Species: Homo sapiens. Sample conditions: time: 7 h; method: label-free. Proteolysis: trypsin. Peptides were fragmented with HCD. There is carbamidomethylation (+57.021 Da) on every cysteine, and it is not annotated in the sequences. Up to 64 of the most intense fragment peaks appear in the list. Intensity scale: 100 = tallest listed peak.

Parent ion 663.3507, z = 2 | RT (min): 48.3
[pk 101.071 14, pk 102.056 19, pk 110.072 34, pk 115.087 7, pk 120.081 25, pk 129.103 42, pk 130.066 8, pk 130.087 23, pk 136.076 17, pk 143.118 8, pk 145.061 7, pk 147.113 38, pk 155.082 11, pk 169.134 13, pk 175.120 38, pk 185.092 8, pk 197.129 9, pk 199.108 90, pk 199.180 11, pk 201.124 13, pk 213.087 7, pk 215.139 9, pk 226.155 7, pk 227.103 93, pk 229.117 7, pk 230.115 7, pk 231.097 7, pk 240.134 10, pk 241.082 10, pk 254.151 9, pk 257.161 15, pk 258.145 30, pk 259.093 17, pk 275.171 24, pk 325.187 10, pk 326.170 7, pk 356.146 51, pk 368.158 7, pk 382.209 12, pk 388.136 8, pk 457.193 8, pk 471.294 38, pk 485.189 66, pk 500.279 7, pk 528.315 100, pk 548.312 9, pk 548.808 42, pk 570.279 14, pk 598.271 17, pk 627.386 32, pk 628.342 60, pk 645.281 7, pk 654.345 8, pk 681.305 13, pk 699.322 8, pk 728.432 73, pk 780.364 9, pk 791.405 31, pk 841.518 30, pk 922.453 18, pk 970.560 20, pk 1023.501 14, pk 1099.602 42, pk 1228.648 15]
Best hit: PEEEITVGPVQK
Match confidence: 99%
Alternatives: none
Formula: C58H96N14O21
Explained intensity: 72%
Backbone bonds with an ion: 10 of 11
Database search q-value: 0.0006
Organism: Homo sapiens
Matched peaks: {"147.113": "y1+", "275.171": "y2+", "471.294": "y4+", "528.315": "y5+", "627.386": "y6+", "728.432": "y7+", "841.518": "y8+", "970.560": "y9+", "1099.602": "y10+", "1228.648": "y11+", "227.103": "b2+", "356.146": "b3+", "485.189": "b4+", "598.271": "b5+", "699.322": "b6+", "129.103": "y1-H2O+", "130.087": "y1-NH3+", "257.161": "y2-H2O+", "258.145": "y2-NH3+", "681.305": "b6-H2O+", "199.108": "a2+", "457.193": "a4+", "570.279": "a5+", "654.345": "precursor-H2O++", "155.082": "int. GP", "169.134": "int. PV-CO", "197.129": "int. PV", "201.124": "int. TV", "215.139": "int. IT", "231.097": "int. EE-CO", "241.082": "int. EE-H2O", "254.151": "int. VGP", "259.093": "int. EE", "325.187": "int. PVQ", "382.209": "int. GPVQ", "388.136": "int. EEE", "101.071": "imm. Q", "102.056": "imm. E"}